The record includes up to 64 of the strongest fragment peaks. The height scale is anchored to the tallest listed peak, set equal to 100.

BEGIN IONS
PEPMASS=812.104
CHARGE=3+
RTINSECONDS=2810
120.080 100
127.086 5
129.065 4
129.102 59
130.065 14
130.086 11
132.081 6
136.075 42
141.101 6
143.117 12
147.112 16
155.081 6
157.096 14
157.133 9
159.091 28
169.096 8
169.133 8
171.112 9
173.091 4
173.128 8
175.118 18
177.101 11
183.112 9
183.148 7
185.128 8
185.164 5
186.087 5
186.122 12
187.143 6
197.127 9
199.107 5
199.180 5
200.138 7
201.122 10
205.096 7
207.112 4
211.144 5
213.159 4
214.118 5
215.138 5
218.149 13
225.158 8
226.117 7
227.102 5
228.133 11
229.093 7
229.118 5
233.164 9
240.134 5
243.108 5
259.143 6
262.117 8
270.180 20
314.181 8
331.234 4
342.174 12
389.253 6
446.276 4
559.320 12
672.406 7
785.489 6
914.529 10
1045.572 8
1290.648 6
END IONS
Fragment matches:
* 147.112 = y1 +K
* 218.149 = y2 +A
* 331.234 = y3 +I
* 559.320 = y5 +NN
* 672.406 = y6 +I
* 785.489 = y7 +L
* 914.529 = y8 +E
* 1045.572 = y9 +M
* 1290.648 = y11 +NM
* 157.096 = b2 +VG
* 270.180 = b3 +L
* 130.086 = y1-NH3
* 200.138 = y2-H2O
* 201.122 = y2-NH3
* 129.102 = a2
* 129.065 = internal-GA
* 143.117 = internal-GL-CO
* 157.133 = internal-IA-CO
* 171.112 = internal-GL
* 177.101 = internal-FG-CO
* 185.128 = internal-IA
* 186.087 = internal-GGA
* 186.122 = internal-GK
* 205.096 = internal-FG
* 214.118 = internal-VN
* 228.133 = internal-IN
* 229.093 = internal-NN
* 243.108 = internal-GGAG
* 262.117 = internal-FGG
* 342.174 = internal-INN
* 120.080 = imm. F
Potential peptides:
- VGLFGGAGVGKTVNMMELINNIAK as its M+1 isotope - 90%
PTMs: none | Elemental formula: C107H181N29O31S2 | Calculated monoisotopic mass: 2432.2920 Da | Intensity explained: 60% | Bond coverage: 11 of 23 | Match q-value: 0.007 | Precursor neutral mass: 2433.290 Da (M+1 peak)

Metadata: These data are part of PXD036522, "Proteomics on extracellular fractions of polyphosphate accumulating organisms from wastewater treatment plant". An enrichment culture of polyphosphate accumulating organisms (dominated by Ca. Accumulibacter and Dechloromonas) was grown in an anaerobic-aerobic sequencing batch reactor simulating enhanced biological phosphate removal. The carbon source was switched to uniformly 13C-labelled acetate for 32 cycles (8 days), and biomass was sampled at the end of aerobic phases to follow 13C incorporation into extracellular polymeric substance proteins and estimate protein turnover. Sample details: organism: polyphosphate accumulating organism enrichment (Ca. Accumulibacter, Dechloromonas); material: extracellular polymeric substances of enrichment biomass; treatment: 13C-acetate labelling; medium: mineral medium with acetate and yeast extract; setting: anaerobic-aerobic sequencing batch reactor, end of aerobic phase; extract: alkaline EPS extraction (0.1 M NaOH, 80 °C). The peptides come from proteins digested with trypsin. Measured on Q Exactive (HCD).